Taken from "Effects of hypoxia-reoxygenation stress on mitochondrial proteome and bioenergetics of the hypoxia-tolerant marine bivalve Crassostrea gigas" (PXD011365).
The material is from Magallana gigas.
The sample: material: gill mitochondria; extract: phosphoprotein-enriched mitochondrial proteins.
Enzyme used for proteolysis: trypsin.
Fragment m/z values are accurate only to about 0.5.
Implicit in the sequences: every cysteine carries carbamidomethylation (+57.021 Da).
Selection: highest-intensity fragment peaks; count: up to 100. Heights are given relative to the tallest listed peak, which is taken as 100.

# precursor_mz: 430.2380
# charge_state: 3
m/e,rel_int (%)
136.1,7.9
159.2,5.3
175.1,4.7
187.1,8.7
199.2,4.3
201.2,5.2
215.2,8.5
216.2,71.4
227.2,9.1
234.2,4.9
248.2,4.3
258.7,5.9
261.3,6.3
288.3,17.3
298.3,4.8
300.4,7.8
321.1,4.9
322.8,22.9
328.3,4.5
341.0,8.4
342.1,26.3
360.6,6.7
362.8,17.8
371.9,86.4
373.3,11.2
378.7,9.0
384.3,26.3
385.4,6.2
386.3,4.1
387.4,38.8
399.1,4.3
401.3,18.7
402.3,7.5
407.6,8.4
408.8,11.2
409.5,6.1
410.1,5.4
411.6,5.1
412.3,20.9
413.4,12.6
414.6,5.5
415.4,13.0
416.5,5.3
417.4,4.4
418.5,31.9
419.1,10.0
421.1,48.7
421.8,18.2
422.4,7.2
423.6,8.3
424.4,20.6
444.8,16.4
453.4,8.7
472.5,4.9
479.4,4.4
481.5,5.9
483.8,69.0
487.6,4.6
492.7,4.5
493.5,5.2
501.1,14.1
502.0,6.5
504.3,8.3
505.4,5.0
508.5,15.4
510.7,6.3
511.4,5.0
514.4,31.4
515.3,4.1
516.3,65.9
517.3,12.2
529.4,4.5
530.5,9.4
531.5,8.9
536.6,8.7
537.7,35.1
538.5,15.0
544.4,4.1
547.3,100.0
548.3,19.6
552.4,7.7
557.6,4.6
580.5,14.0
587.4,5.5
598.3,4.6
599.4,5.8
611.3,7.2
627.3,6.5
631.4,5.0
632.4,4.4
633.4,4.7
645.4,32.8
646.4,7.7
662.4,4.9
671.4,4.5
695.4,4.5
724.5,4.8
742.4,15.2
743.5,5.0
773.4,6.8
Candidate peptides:
  RINYPEDLIR - very strong, 99%
Calculated mass: 1287.6935 Da
Precursor mass error: -1.1 ppm
Matched intensity: 37%
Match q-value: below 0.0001
Precursor neutral mass: 1287.692 Da
Ions assigned: 136.1 [imm(Y)] | 175.1 [y1] | 288.3 [y2] | 322.8 [b5(2+)] | 371.9 [y6(2+)] | 384.3 [b3 or y3-17] | 387.4 [b6(2+)] | 401.3 [y3] | 424.4 [parent-18(3+)] | 453.4 [y7(2+)] | 516.3 [y4] | 517.3 [y4 13C] | 547.3 [b4] | 548.3 [b4 13C] | 645.4 [y5] | 646.4 [y5 13C] | 742.4 [y6] | 743.5 [y6 13C] | 773.4 [b6]